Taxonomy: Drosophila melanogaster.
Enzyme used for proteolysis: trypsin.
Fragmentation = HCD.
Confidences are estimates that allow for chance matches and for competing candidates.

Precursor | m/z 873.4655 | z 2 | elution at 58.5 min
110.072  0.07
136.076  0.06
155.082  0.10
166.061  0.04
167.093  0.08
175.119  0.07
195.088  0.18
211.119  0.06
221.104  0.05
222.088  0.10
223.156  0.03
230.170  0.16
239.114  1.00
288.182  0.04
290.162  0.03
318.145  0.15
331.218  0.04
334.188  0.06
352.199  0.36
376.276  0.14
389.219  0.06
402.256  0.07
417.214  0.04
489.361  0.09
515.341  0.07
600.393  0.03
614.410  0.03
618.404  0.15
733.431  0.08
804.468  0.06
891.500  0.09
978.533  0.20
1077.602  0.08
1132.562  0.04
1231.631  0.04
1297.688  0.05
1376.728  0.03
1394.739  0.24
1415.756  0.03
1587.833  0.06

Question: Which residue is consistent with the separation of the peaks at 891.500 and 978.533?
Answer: Gap: 87.033 | Match: serine (S) | Residue mass: 87.032

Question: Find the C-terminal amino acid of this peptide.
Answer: K, that is, lysine.

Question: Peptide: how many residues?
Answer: A total of 14 residues.

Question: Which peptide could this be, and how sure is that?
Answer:
1. THLPGYVSSADELK[+229.1629], probability 99%

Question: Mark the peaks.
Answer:
110.072 H immonium
136.076 Y immonium
155.082 PG internal
211.119 a2
221.104 b2-H2O
230.170 tag ion
239.114 b2
318.145 PGY internal
334.188 b3-H2O
352.199 b3
376.276 y1
417.214 PGYV internal
489.361 y2
600.393 y3-H2O
618.404 y3
733.431 y4
804.468 y5
891.500 y6
978.533 y7
1077.602 y8
1297.688 y10
1376.728 y11-H2O
1394.739 y11

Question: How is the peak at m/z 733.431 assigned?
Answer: The peak at m/z 733.431 belongs to y4, i.e. the last 4 residues (DELK), charge 1+.

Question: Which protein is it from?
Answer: Peroxiredoxin-5 (Prx5, Q960M4), residues 82 to 95.

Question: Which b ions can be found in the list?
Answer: b2 and b3.